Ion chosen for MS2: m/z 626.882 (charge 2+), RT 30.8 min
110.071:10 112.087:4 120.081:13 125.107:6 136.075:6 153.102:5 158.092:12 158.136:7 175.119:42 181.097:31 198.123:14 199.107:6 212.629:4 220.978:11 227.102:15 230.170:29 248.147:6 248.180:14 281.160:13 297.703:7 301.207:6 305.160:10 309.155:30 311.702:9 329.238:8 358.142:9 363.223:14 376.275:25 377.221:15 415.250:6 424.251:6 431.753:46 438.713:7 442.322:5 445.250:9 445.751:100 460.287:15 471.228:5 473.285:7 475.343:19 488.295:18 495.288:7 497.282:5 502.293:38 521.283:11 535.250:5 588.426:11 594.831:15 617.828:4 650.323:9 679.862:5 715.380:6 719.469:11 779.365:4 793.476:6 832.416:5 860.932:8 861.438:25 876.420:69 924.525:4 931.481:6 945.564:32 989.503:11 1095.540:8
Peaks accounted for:
y1 +R	175.119
y4 +LTA	460.287
y8	924.525
b1 +(tmt)-V	329.238
b2 +L	442.322
b5 +HVD	793.476
y1-NH3	158.092
imm. H	110.071
imm. R-NH3	112.087
intact tag	230.170
Suggested sequence: (tmt)-VLHVDLTAR, high, 90%
Elemental formula: C53[13C]4H98N15[15N]O15
Share of listed intensity explained: 15%
Observed mass: 1251.749 Da
Order not shown by the fragments: H3-D5, L6-A8

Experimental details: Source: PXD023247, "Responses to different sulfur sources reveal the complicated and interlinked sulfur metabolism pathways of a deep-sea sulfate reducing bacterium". Biological source: Oceanidesulfovibrio marinus. Digest: trypsin. Spectra were acquired by HCD fragmentation; the instrument was Q Exactive Plus.